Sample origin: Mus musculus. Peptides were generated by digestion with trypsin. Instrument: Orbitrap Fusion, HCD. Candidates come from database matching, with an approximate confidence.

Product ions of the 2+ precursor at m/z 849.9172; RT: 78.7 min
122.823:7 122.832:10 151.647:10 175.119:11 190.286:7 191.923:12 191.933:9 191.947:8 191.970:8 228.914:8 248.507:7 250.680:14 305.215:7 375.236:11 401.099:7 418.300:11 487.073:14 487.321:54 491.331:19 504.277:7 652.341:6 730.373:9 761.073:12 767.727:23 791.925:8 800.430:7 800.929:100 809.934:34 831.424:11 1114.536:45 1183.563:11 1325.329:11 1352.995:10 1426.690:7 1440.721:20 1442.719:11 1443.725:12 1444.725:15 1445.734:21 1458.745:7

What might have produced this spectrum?
(tmtpro)-LS(ph)PGETPEESLR, very strong

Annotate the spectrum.
800.929 = prec-H3PO4++, 487.321 = b2-H3PO4+, 1114.536 = y10+, 831.424 = y7+, 1183.563 = y11-H3PO4+, 418.300 = b1+, 175.119 = y1+, 375.236 = y3+, 730.373 = y6+, 504.277 = y4+, 305.215 = tag ion

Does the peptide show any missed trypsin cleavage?
None present.

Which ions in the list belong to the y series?
y1, y3, y4, y6, y7 and y10.

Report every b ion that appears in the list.
b1.